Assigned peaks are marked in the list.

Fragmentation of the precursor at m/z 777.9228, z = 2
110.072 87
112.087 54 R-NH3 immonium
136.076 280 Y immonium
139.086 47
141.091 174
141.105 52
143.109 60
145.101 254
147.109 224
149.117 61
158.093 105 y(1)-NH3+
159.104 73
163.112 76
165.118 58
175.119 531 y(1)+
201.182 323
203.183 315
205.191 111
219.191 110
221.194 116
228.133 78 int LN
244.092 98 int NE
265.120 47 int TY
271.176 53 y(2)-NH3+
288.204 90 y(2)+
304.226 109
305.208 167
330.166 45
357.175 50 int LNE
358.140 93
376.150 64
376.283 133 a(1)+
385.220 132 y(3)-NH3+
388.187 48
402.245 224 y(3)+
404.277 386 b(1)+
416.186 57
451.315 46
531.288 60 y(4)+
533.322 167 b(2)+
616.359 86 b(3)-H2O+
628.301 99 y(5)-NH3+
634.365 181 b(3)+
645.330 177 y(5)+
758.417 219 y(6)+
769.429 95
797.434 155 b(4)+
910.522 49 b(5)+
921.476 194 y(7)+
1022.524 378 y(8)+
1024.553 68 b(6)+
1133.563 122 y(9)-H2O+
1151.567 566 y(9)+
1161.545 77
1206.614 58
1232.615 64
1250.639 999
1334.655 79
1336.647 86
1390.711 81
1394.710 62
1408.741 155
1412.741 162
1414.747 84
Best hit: [iTRAQ8plex]-VETYLNENLR
Confidence: 99%
Alternative assignments: none
Calculated monoisotopic mass: 1553.8356 Da
Bond coverage: 9 of 9
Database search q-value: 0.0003
Residues the ladder does not order: none

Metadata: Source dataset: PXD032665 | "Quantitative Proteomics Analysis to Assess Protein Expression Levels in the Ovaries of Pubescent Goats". This sample is of Capra hircus origin. Sample details: strain: Anhui white goat; material: ovary; itraq mix: prepubertal and pubertal ovaries. The peptides come from proteins digested with trypsin. Run on Q Exactive HF.